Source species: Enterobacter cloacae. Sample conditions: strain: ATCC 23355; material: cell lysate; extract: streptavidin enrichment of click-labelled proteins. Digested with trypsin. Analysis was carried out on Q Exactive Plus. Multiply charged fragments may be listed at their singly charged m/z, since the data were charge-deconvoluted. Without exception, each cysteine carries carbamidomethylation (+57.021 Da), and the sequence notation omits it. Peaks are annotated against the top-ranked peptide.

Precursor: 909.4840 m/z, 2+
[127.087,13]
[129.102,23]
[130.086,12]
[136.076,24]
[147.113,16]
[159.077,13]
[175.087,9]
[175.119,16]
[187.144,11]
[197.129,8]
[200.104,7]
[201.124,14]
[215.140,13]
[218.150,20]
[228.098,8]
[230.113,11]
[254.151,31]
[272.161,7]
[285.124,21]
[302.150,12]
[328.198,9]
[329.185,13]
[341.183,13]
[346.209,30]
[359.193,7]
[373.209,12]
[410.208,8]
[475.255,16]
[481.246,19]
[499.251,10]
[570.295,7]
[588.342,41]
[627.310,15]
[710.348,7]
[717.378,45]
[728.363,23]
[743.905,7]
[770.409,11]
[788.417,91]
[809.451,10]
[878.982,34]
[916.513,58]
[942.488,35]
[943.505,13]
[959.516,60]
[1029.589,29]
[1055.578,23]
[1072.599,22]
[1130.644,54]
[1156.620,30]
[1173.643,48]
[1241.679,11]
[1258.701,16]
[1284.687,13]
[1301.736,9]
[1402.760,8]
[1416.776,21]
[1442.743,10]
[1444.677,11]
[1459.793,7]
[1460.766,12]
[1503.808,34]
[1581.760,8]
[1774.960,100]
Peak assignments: 129.10 is y1-H2O+, 130.09 is y1-NH3+, 147.11 is y1+, 159.08 is b2+, 187.14 is internal-TI-CO, 197.13 is internal-TI-H2O, 200.10 is internal-QA, 201.12 is y2-NH3+, 215.14 is internal-TI, 218.15 is y2+, 230.11 is internal-TQ, 254.15 is b3-H2O+, 272.16 is b3+, 328.20 is y3-H2O+, 329.19 is y3-NH3+, 341.18 is b4-H2O+, 346.21 is y3+, 359.19 is b4+, 475.26 is y4+, 499.25 is b6-H2O+, 588.34 is y5+, 627.31 is b7-H2O+, 717.38 is y6+, 728.36 is b8-H2O+, 770.41 is y7-H2O+, 788.42 is y7+, 942.49 is y8-NH3+, 943.51 is y8-NH3+ M+1, 959.52 is y8+, 1055.58 is y9-NH3+, 1072.60 is y9+, 1156.62 is y10-NH3+, 1173.64 is y10+, 1284.69 is y11-NH3+, 1402.76 is y12+, 1442.74 is y13-NH3+, 1459.79 is y13+
Proposed peptide: ASLSGTQTIK[+43.0058]AELEQAK
Assignment confidence: 0.90
Precursor error: +0.2 ppm
Bonds covered: 14 of 16
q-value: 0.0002
Protein's organism: Enterobacter cloacae
Measured neutral mass: 1816.953 Da
Order not shown by the fragments: A1-S2, T6-Q7